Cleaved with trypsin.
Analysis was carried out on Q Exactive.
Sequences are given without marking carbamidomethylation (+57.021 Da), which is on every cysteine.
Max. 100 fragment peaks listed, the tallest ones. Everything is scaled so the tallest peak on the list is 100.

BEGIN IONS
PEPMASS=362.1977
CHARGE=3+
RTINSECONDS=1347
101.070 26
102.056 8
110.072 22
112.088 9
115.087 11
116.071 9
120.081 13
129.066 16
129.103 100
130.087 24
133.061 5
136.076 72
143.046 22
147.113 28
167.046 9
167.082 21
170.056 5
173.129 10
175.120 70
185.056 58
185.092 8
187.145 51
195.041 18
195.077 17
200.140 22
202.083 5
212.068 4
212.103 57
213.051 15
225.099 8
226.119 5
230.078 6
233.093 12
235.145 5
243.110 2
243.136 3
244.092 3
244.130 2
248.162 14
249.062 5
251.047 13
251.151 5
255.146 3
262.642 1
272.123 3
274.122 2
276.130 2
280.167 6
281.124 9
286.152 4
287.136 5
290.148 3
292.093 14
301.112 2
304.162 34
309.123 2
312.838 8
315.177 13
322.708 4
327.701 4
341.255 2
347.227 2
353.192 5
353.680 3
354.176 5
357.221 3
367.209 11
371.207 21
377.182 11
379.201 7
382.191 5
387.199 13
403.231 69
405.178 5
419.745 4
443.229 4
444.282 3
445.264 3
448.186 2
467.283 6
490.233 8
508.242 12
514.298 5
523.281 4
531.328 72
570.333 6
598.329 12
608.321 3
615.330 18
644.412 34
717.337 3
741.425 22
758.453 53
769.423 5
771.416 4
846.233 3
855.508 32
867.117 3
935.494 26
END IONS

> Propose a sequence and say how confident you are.
1. DNPNIKVER	99%

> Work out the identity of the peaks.
mz,ion
102.06,imm(E)
112.09,imm(R-NH3)
175.12,y(1)
202.08,a(2)
212.07,b(2)-H2O
213.05,b(2)-NH3
230.08,b(2)
286.15,y(2)-H2O
287.14,y(2)-NH3
304.16,y(2)
309.12,b(3)-H2O
322.71,y(5)++
341.26,internal-IKV
403.23,y(3)
419.75,y(7)-NH3++
514.30,y(4)-NH3
531.33,y(4)
644.41,y(5)
741.43,y(6)-NH3
758.45,y(6)
855.51,y(7)